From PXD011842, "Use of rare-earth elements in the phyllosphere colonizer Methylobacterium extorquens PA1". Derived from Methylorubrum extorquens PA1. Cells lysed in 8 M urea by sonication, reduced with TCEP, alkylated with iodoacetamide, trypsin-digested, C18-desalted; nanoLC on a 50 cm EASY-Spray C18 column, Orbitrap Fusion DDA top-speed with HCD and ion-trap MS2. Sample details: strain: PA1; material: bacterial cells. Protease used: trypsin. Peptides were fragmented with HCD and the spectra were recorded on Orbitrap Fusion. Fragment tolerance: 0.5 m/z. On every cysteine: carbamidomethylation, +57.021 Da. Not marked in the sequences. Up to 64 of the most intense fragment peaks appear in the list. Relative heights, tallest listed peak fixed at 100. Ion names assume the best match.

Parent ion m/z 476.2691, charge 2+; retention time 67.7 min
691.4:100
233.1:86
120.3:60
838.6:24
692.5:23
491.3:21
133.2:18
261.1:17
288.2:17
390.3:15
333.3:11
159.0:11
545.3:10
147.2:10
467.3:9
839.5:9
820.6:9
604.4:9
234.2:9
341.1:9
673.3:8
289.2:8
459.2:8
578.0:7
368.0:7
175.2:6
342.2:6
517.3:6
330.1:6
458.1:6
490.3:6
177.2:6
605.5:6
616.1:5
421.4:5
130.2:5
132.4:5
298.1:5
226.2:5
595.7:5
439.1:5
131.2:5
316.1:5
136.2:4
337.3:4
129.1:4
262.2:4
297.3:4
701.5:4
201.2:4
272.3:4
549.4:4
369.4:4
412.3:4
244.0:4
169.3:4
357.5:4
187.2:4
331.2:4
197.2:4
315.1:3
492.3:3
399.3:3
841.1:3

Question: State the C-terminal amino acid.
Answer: Lysine, symbol K.

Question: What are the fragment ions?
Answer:
| m/z | ion |
|---|---|
| 120.3 | imm(F) |
| 129.1 | y1-H2O |
| 130.2 | y1-NH3 |
| 147.2 | y1 |
| 159.0 | imm(W) |
| 233.1 | a2 |
| 261.1 | b2 |
| 333.3 | y2 |
| 390.3 | y3 |
| 467.3 | prec-H2O++ |
| 491.3 | y4 |
| 492.3 | y4 M+1 |
| 604.4 | y5 |
| 673.3 | y6-H2O |
| 691.4 | y6 |
| 692.5 | y6 M+1 |
| 820.6 | y7-H2O |
| 838.6 | y7 |
| 839.5 | y7 M+1 |

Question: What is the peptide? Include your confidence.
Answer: IFSLTGWK [almost certain, 99%]

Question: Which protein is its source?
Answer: 8-amino-7-oxononanoate synthase (KEC54_14255, A0AAX3W8N9), residues 242 to 249; number of other genes with the same peptide: 2.

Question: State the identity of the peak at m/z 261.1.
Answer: The ion b2 gives the peak at m/z 261.1; it corresponds to the first 2 residues (IF), charge 1+.